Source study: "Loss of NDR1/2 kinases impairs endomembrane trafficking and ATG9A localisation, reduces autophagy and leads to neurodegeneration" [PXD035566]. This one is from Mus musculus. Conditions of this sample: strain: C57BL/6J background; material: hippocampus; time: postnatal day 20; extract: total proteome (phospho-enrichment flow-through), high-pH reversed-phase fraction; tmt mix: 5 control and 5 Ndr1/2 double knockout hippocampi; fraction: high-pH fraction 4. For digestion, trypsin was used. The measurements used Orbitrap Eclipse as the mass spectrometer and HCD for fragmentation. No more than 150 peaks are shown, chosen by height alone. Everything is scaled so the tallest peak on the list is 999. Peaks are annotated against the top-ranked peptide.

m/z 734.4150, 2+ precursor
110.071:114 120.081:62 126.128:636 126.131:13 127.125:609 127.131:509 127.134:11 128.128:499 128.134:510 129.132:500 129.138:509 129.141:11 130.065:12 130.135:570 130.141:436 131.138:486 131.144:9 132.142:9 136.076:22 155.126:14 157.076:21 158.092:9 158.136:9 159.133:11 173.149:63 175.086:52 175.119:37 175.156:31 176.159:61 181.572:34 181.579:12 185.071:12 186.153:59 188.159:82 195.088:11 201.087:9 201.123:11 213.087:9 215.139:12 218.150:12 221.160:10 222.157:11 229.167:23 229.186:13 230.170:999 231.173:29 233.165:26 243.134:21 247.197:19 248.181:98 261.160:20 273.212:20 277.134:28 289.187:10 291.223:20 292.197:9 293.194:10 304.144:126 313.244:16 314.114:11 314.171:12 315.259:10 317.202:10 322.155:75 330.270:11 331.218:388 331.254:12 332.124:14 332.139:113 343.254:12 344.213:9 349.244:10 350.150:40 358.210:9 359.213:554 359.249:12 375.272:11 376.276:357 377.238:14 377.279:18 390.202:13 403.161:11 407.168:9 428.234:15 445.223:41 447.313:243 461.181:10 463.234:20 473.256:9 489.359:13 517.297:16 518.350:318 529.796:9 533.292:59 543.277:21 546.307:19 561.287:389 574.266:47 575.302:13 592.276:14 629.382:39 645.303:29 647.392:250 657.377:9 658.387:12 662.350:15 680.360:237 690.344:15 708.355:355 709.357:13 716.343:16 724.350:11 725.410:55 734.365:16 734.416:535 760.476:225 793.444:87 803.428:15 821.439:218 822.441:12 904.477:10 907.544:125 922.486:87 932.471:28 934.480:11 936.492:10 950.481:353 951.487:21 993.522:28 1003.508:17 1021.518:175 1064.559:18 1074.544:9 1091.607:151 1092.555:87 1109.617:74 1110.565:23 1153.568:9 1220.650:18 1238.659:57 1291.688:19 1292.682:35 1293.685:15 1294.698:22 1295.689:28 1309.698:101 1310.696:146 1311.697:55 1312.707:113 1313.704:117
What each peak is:
mz,ion
376.276,y1
447.313,y2
518.350,y3
647.392,y4
760.476,y5
907.544,y6
1109.617,y7
359.213,b1
561.287,b2
708.355,b3
821.439,b4
950.481,b5
1021.518,b6
1092.555,b7
359.249,y1-NH3
629.382,y4-H2O
1091.607,y7-H2O
546.307,y7-H2O++
543.277,b2-H2O
690.344,b3-H2O
803.428,b4-H2O
932.471,b5-H2O
1003.508,b6-H2O
1074.544,b7-H2O
331.218,a1
533.292,a2
680.360,a3
793.444,a4
922.486,a5
993.522,a6
1064.559,a7
725.410,parent-H2O++
734.416,parent++
201.087,EA internal
215.139,LE-CO internal
233.165,FL-CO internal
243.134,LE internal
261.160,FL internal
314.171,LEA internal
322.155,W[Oxidation]F-CO internal
350.150,W[Oxidation]F internal
390.202,FLE internal
463.234,W[Oxidation]FL internal
592.276,W[Oxidation]FLE internal
120.081,imm(F)
230.170,intact tag
126.128,reporter ion
126.131,reporter ion
127.125,reporter ion
127.131,reporter ion
127.134,reporter ion
128.128,reporter ion
128.134,reporter ion
129.132,reporter ion
129.138,reporter ion
129.141,reporter ion
130.135,reporter ion
130.141,reporter ion
131.138,reporter ion
131.144,reporter ion
132.142,reporter ion M+1
231.173,intact tag M+1
377.279,y1 M+1
709.357,b3 M+1
822.441,b4 M+1
951.487,b5 M+1
Peptide call: [TMT6plex]-EW[Oxidation]FLEAAK[TMT6plex], probable
Elemental formula: C64[13C]8H108N12[15N]2O18
Calculated monoisotopic mass: 1466.8175 Da
Error: -1.4 ppm
Intensity explained: 83%
Cleavages seen: 7 of 7
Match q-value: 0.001
Neutral mass: 1466.815 Da